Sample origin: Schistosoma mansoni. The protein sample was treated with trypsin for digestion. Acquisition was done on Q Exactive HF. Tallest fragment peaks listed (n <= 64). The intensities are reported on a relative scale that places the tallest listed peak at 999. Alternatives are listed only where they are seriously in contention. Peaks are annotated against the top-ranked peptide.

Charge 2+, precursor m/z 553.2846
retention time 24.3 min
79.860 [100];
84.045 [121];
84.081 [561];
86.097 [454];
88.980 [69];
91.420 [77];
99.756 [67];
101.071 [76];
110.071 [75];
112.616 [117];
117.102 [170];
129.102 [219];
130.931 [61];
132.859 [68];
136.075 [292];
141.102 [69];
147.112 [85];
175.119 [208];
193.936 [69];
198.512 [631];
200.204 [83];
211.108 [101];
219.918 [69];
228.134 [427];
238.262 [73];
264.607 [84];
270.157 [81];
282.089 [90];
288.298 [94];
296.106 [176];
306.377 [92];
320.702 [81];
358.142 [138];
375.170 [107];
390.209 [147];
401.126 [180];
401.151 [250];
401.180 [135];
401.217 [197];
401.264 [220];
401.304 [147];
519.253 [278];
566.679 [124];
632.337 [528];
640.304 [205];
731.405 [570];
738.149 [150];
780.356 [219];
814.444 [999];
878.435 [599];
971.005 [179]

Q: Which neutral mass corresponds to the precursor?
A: First m/z − 1.00728, then × 2: 1104.555 Da.

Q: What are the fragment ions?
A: 84.045 [immonium E-H2O]; 86.097 [immonium L/I]; 101.071 [immonium Q]; 175.119 [y1]; 211.108 [b2-NH3]; 228.134 [b2]; 358.142 [b3-NH3]; 375.170 [b3]; 390.209 [y3]; 519.253 [y4]; 632.337 [y5]; 731.405 [y6]; 814.444 [y7-CH4SO]; 878.435 [y7]

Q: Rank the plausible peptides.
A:
#1 VQM(ox)VIEQSR (prob. 0.99)